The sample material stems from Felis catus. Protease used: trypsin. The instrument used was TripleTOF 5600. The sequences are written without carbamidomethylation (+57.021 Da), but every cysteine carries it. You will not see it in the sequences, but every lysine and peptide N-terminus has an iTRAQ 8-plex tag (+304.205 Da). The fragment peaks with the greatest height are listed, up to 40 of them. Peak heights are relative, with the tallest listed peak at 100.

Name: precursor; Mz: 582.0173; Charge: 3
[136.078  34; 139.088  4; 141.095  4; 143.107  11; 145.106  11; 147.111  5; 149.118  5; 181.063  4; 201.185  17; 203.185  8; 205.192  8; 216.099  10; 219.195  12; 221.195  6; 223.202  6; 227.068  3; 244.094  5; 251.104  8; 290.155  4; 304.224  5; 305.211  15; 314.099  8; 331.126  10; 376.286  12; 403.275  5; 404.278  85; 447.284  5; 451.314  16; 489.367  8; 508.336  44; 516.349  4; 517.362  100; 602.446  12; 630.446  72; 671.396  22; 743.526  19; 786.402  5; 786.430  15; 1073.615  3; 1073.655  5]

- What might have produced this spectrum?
  VLLLSQDYGK - 0.99

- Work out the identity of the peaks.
  517.36 [b2+], 404.28 [b1+], 630.45 [b3+], 508.34 [y2+], 136.08 [immonium Y], 671.40 [y3+], 743.53 [b4+], 451.31 [y1+], 305.21 [whole tag], 786.43 [y4+], 602.45 [a3+], 376.29 [a1+], 489.37 [a2+], 1073.66 [b7+]